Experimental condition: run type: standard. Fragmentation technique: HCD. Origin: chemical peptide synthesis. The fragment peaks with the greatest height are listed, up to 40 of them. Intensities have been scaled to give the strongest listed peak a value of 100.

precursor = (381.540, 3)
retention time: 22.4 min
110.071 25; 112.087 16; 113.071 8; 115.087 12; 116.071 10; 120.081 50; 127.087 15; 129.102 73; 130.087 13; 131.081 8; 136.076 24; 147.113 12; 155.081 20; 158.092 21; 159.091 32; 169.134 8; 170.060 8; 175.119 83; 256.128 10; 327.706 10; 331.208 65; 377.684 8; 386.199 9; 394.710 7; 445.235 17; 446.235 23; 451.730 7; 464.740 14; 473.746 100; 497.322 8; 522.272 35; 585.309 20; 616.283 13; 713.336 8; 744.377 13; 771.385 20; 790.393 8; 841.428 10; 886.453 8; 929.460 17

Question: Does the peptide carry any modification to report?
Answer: The answer is no.

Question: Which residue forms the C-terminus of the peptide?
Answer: R, that is, arginine.

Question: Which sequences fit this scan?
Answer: VPGTWRDGVR 0.99

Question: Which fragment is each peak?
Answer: imm. R-17 at 112.087, int(PG-28) at 127.087, int(PG) at 155.081, y1-17 at 158.092, imm. W at 159.091, a2 at 169.134, y1 at 175.119, int(PGT) at 256.128, y3 at 331.208, y6-17^2 at 386.199, y6^2 at 394.710, y7^2 at 445.235, y4 at 446.235, y8-18^2 at 464.740, y8^2 at 473.746, y9^2 at 522.272, y5-17 at 585.309, int(PGTWRD) at 713.336, y6-17 at 771.385, y8-17 at 929.460

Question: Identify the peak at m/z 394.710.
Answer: m/z 394.710 is labelled y6^2, which refers to the last 6 residues (WRDGVR), charge 2+.